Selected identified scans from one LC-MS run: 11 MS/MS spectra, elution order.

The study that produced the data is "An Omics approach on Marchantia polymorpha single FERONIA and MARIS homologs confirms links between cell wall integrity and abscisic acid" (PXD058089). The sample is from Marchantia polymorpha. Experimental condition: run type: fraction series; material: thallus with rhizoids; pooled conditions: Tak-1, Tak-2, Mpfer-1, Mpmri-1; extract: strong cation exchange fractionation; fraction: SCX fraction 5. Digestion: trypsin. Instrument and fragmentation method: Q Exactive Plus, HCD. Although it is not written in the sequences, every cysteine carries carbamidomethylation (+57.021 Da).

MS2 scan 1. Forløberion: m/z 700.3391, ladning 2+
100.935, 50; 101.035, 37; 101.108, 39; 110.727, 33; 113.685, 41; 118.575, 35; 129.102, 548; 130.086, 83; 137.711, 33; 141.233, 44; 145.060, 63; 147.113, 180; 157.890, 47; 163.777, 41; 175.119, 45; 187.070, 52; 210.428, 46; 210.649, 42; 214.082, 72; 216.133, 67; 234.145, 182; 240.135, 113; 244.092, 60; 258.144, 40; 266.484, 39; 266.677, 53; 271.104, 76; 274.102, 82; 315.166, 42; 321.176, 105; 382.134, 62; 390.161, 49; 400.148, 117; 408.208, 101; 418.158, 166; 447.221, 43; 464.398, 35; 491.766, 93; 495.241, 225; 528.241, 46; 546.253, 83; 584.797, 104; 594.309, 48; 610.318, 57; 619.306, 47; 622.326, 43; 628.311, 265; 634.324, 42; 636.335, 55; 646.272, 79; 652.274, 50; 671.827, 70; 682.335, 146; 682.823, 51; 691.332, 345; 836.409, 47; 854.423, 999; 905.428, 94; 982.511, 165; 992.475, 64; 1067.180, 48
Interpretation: GSSGEKPYVSSSSK
Probability: 99%
Also possible: -
Fragment ions: 854.423 y8 | 129.102 y1-H2O | 691.332 parent-H2O++ | 628.311 y12++ | 495.241 y5 | 234.145 y2 | 147.113 y1 | 418.158 b5 | 982.511 y9 | 400.148 b5-H2O | 240.135 EK-H2O internal | 321.176 y3 | 584.797 y11++ | 408.208 y4 | 905.428 b9 | 491.766 y9++ | 130.086 y1-NH3 | 546.253 b6 | 274.102 SGE internal | 271.104 b4-H2O | 214.082 b3-H2O | 671.827 y13++ | 216.133 y2-H2O | 992.475 b10 | 145.060 b2 | 187.070 GE internal | 390.161 a5 | 594.309 y6 | 836.409 y8-H2O | 619.306 y12-H2O++ | 528.241 b6-H2O | 447.221 PYVS internal | 315.166 GEK internal | 258.144 EK internal | 101.108 Imm-K

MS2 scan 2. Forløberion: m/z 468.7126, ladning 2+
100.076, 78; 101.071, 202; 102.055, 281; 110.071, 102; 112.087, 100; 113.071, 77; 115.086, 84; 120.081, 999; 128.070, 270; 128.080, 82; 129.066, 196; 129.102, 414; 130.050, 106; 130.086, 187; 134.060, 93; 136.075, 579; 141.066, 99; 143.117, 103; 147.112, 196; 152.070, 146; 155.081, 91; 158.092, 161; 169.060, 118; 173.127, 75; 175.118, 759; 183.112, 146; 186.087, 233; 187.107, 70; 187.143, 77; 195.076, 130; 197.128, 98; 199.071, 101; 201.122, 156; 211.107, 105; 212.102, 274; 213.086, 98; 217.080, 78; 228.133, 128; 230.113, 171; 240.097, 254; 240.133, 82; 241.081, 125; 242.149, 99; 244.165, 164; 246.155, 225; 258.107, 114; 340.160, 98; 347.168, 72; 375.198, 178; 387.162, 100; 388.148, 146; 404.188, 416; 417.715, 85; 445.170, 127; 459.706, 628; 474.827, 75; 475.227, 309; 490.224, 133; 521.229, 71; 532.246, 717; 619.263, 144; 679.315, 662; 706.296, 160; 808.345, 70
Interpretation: QEFGAGGDR
Probability: 99%
Also possible: -
Fragment ions: 120.081 Imm-F | 175.118 y1 | 532.246 y6 | 679.315 y7 | 459.706 parent-H2O++ | 404.188 y4 | 475.227 y5 | 102.055 Imm-E | 240.097 b2-H2O | 186.087 GAG internal | 101.071 a1 | 129.066 GA internal | 230.113 a2 | 158.092 y1-NH3 | 388.148 b3-NH3 | 445.170 b4-NH3 | 241.081 b2-NH3 | 258.107 b2 | 112.087 Imm-R-NH3 | 387.162 b3-H2O | 340.160 y7++ | 347.168 y3

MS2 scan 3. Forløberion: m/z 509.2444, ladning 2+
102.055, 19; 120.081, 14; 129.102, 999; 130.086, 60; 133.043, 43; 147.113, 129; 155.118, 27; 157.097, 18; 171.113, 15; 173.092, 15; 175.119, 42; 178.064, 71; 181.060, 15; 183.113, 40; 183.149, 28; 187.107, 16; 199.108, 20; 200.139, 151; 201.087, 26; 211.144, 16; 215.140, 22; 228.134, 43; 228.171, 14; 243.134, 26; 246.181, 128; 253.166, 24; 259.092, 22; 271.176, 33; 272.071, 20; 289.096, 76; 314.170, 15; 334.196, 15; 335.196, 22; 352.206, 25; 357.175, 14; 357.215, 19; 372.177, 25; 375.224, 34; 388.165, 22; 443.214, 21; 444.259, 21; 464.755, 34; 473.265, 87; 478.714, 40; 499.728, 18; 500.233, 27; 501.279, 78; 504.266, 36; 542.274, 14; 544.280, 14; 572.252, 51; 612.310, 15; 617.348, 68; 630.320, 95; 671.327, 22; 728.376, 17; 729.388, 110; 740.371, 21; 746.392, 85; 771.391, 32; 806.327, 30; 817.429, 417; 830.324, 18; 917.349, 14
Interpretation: CQVEGPATR
Probability: 90%
Also possible: -
Fragment ions: 729.388 y7 | 630.320 y6 | 501.279 y5 | 289.096 b2 | 133.043 a1 | 175.119 y1 | 500.233 parent-H2O++ | 388.165 b3 | 444.259 y4 | 272.071 b2-NH3 | 102.055 Imm-E | 612.310 y6-H2O
Probably co-isolated: AKAEIEEVK, charge 2, m/z 508.78; its peaks: 147.113 y1 | 200.139 b2 | 246.181 y2 | 271.176 b3 | 375.224 y3 | 504.266 y4 | 617.348 y5 | 746.392 y6 | 771.391 b7 | 817.429 y7

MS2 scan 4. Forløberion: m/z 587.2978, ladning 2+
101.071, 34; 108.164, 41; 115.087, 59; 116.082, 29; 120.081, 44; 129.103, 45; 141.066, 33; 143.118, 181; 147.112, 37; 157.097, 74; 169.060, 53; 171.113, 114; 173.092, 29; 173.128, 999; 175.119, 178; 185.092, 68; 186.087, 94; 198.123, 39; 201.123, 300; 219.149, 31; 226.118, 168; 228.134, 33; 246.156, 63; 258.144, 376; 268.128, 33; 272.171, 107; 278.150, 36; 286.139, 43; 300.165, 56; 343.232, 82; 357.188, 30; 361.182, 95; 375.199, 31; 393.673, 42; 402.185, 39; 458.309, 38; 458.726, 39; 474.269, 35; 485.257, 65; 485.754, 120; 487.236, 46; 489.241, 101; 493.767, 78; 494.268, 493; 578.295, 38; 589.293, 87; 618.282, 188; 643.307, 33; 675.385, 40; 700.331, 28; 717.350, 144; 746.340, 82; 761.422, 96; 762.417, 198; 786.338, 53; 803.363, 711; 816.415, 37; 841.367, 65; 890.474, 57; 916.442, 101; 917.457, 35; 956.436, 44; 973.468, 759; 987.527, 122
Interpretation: SIGLGQEQGER
Probability: 99%
Also possible: -
Fragment ions: 173.128 a2 | 973.468 y9 | 803.363 y7 | 258.144 b3 | 201.123 b2 | 618.282 y5 | 143.118 IG-CO internal | 175.119 y1 | 171.113 IG internal | 916.442 y8 | 489.241 y4 | 361.182 y3 | 186.087 GQ internal | 746.340 y6 | 786.338 y7-NH3 | 487.236 y9++ | 956.436 y9-NH3 | 393.673 y7-NH3++ | 402.185 y7++ | 458.726 y8++ | 578.295 parent-H2O++ | 101.071 Imm-Q | 228.134 GLG internal

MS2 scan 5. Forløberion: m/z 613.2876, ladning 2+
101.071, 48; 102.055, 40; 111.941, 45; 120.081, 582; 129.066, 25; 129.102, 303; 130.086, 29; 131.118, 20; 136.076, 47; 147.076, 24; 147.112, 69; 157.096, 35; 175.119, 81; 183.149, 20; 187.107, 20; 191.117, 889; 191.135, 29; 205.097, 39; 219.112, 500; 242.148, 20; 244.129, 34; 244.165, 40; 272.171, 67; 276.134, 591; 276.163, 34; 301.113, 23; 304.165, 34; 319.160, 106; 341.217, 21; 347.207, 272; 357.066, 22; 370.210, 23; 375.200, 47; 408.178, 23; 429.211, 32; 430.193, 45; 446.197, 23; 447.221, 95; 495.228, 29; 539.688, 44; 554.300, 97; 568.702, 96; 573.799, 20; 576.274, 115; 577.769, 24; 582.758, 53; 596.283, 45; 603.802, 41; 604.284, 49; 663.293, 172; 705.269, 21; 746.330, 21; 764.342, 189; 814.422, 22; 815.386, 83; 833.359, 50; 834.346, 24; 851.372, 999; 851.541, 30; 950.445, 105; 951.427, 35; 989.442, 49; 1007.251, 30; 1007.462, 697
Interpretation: AFGVSTSEQGDK
Probability: 99%
Also possible: -
Fragment ions: 851.372 y8 | 191.117 a2 | 1007.462 y10 | 276.134 b3 | 120.081 Imm-F | 219.112 b2 | 129.102 y1-H2O | 347.207 a4 | 764.342 y7 | 663.293 y6 | 319.160 y3 | 950.445 y9 | 447.221 y4 | 147.112 y1 | 833.359 y8-H2O | 604.284 parent-H2O++ | 989.442 y10-H2O | 101.071 Imm-Q | 375.200 b4 | 430.193 y4-NH3 | 102.055 Imm-E | 205.097 FG internal | 157.096 GV internal | 304.165 FGV internal | 244.129 y2-H2O | 429.211 y4-H2O | 130.086 y1-NH3 | 495.228 y10-H2O++ | 577.769 y11++ | 834.346 y8-NH3 | 301.113 QGD internal | 746.330 y7-H2O | 187.107 VS internal

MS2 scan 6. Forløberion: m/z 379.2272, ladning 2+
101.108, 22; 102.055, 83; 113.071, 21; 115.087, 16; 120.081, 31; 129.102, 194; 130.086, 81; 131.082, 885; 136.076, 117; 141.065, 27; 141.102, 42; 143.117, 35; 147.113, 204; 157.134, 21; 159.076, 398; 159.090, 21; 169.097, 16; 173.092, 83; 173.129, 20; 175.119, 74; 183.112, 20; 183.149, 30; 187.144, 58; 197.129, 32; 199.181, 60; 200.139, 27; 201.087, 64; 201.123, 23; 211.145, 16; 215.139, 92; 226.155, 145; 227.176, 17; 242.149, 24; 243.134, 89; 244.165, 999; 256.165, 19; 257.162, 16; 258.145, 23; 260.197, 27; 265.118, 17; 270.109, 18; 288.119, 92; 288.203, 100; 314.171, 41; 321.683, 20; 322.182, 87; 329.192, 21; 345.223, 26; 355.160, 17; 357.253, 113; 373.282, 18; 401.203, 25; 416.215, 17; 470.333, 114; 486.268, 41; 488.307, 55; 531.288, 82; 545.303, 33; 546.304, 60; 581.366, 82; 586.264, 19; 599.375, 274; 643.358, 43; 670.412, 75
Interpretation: SAELLPK
Probability: 99%
Also possible: -
Fragment ions: 244.165 y2 | 131.082 a2 | 159.076 b2 | 599.375 y5 | 147.113 y1 | 129.102 y1-H2O | 226.155 y2-H2O | 470.333 y4 | 357.253 y3 | 288.119 b3 | 215.139 EL-CO internal | 243.134 EL internal | 173.092 AE-CO internal | 102.055 Imm-E | 581.366 y5-H2O | 130.086 y1-NH3 | 670.412 y6 | 201.087 AE internal | 199.181 LL-CO internal | 314.171 AEL internal | 183.149 LP-CO internal | 141.065 b2-H2O | 401.203 b4 | 101.108 Imm-K | 270.109 b3-H2O | 227.176 LL internal | 211.145 LP internal

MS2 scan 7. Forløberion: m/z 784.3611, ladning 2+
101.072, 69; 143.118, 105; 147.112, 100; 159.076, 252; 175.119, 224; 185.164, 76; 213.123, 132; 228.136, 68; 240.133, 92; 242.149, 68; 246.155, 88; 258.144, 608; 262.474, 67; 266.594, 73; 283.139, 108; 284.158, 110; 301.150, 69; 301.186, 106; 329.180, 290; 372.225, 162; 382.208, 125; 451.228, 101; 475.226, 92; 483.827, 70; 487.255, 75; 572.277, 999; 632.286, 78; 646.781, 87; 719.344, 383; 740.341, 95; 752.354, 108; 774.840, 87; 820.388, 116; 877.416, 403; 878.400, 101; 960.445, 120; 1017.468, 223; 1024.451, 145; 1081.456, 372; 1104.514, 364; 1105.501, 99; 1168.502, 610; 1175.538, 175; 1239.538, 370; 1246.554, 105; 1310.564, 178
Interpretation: TGVAASGM(ox)GTFPGGADR
Probability: 99%
Also possible: -
Fragment ions: 572.277 y6 | 1168.502 y12 | 258.144 b3 | 877.416 y9 | 719.344 y7 | 1081.456 y11 | 1239.538 y13 | 329.180 b4 | 159.076 b2 | 175.119 y1 | 1017.468 y11-CH4SO | 1310.564 y14 | 1175.538 y13-CH4SO | 1024.451 y10 | 382.208 b5-H2O | 960.445 y10-CH4SO | 820.388 y8 | 283.139 PGGA internal | 301.186 a4 | 475.226 y5 | 240.133 b3-H2O | 646.781 y14-H2O++ | 487.255 b6 | 228.136 GVA internal | 242.149 VAA internal

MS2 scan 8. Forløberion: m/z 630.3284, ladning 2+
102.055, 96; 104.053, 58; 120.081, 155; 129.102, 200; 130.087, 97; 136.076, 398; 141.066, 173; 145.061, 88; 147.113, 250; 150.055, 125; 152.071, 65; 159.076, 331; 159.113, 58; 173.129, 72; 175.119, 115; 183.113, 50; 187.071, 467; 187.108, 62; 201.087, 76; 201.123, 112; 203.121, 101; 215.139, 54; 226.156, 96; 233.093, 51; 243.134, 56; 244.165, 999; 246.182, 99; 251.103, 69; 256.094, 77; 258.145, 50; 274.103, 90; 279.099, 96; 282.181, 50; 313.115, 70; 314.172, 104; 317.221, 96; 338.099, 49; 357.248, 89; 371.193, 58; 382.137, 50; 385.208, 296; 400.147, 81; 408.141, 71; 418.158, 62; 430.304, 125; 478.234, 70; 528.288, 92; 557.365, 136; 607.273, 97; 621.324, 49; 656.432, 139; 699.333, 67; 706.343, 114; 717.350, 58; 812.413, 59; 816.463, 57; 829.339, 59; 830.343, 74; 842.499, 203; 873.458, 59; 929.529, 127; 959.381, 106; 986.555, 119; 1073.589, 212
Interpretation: GESGSGEVSLIPK
Probability: 99%
Also possible: -
Fragment ions: 244.165 y2 | 187.071 b2 | 159.076 a2 | 147.113 y1 | 1073.589 y11 | 842.499 y8 | 129.102 y1-H2O | 656.432 y6 | 557.365 y5 | 929.529 y9 | 986.555 y10 | 201.123 SL internal | 130.087 y1-NH3 | 226.156 y2-H2O | 102.055 Imm-E | 528.288 y11-H2O++ | 274.103 b3 | 357.248 y3 | 145.061 SG internal | 400.147 b5-H2O | 256.094 b3-H2O | 173.129 SL-CO internal | 313.115 b4-H2O | 187.108 VS internal | 418.158 b5 | 159.113 VS-CO internal | 183.113 SL-H2O internal | 621.324 parent-H2O++
Probably co-isolated: YDEM(ox)VEAMEK, charge 2, m/z 630.76; its peaks: 279.099 b2 | 408.141 b3 | 478.234 y4 | 607.273 y5 | 706.343 y6

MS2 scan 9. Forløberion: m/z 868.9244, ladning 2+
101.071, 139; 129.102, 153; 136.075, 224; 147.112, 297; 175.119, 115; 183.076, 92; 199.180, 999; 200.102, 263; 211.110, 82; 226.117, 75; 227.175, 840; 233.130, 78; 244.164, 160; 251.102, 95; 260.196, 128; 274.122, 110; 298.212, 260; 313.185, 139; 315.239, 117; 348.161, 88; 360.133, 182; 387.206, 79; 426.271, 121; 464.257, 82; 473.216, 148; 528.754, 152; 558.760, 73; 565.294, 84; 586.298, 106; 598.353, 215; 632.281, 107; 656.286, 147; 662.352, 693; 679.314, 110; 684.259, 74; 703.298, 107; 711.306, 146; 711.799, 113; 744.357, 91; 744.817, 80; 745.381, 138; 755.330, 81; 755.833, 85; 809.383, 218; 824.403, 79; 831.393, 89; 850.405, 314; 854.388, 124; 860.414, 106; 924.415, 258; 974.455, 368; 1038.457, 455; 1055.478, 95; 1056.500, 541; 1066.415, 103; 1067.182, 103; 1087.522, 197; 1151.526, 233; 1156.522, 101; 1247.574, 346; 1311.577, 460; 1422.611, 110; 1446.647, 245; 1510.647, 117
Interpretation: IIAQCLNDM(ox)PTGM(ox)IK
Probability: 99%
Also possible: -
Fragment ions: 199.180 a2 | 227.175 b2 | 662.352 y6 | 1311.577 y11 | 1038.457 y9 | 974.455 y9-CH4SO | 1247.574 y11-CH4SO | 147.112 y1 | 200.102 AQ internal | 298.212 b3 | 924.415 y8 | 1151.526 y10 | 809.383 y7 | 598.353 y6-CH4SO | 360.133 AQC internal | 129.102 y1-H2O | 473.216 IAQC internal | 656.286 y11++ | 711.306 y12-H2O++ | 101.071 Imm-Q | 313.185 IAQ internal | 260.196 y2 | 426.271 b4 | 1510.647 y13 | 711.799 y12-NH3++ | 1422.611 y12-NH3 | 274.122 CL internal | 586.298 b5 | 860.414 parent-NH3++ | 755.833 y13++ | 565.294 y5 | 464.257 y4

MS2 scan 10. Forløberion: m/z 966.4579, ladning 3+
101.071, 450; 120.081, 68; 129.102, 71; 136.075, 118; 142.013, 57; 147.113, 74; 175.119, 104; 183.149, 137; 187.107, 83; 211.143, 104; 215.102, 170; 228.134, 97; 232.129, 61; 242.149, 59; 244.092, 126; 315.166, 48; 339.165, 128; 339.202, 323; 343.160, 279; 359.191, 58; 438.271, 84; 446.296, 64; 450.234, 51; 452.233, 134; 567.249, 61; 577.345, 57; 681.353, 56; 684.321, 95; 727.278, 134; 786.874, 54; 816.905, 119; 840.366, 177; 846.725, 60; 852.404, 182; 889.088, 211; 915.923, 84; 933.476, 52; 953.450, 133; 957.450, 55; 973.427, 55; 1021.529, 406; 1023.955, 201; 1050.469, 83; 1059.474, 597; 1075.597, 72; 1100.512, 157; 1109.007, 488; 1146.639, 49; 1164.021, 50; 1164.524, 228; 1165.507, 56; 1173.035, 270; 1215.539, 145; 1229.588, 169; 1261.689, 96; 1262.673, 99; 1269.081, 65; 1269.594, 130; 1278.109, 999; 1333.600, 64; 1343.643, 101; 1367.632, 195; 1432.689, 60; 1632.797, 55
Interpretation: VDQPLQVATDEETQKDFLLCDYNR
Probability: 99%
Also possible: -
Fragment ions: 1278.109 y21++ | 1059.474 y17++ | 1109.007 y18++ | 101.071 Imm-Q | 339.202 QPL internal | 343.160 b3 | 1173.035 y19++ | 1164.524 y19-NH3++ | 1023.955 y16++ | 852.404 y21+++ | 840.366 y6 | 215.102 b2 | 1229.588 y20++ | 1100.512 y8 | 1215.539 y9 | 183.149 PL-CO internal | 727.278 y5 | 953.450 y7 | 1269.594 y21-NH3++ | 244.092 DQ internal | 136.075 Imm-Y | 211.143 PL internal | 175.119 y1 | 1343.643 y10 | 228.134 QV internal | 915.923 y14++ | 438.271 PLQV internal | 1050.469 y17-H2O++ | 187.107 a2 | 120.081 Imm-F | 1269.081 y21-H2O++ | 1333.600 y22-NH3++ | 567.249 y4 | 242.149 LQ internal | 681.353 b6 | 973.427 y15++ | 786.874 y12++ | 1164.021 y19-H2O++ | 315.166 a3

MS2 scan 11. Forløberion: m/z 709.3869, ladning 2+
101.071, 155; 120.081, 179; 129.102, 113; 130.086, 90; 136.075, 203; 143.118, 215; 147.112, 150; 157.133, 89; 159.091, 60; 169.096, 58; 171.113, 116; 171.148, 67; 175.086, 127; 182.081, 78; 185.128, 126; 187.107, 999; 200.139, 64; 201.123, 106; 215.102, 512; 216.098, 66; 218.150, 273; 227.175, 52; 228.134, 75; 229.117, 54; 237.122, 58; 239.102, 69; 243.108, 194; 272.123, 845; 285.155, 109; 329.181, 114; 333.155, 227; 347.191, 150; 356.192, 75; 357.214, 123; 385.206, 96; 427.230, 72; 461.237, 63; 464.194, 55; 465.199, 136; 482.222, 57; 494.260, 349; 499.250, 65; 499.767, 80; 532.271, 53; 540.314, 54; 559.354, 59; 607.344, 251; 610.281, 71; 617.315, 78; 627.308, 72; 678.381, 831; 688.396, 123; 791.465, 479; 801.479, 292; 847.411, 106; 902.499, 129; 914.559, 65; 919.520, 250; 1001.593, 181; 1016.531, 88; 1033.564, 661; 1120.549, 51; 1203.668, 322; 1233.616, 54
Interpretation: DVGLNQIALFEAK
Probability: 99%
Also possible: -
Fragment ions: 187.107 a2 | 272.123 b3 | 678.381 y6 | 1033.564 y9 | 215.102 b2 | 791.465 y7 | 494.260 y4 | 1203.668 y11 | 218.150 y2 | 607.344 y5 | 919.520 y8 | 143.118 GL-CO internal | 243.108 NQ internal | 120.081 Imm-F | 101.071 Imm-Q | 347.191 y3 | 147.112 y1 | 902.499 y8-NH3 | 185.128 IA internal | 357.214 a4 | 171.113 GL internal | 329.181 y3-H2O | 129.102 y1-H2O | 285.155 GLN internal | 201.123 y2-NH3 | 385.206 b4 | 130.086 y1-NH3 | 157.133 IA-CO internal | 1016.531 y9-NH3 | 356.192 LNQ internal | 228.134 LN internal | 427.230 NQIA internal | 627.308 b6 | 610.281 b6-NH3 | 499.250 b5 | 200.139 y2-H2O | 461.237 ALFE internal | 482.222 b5-NH3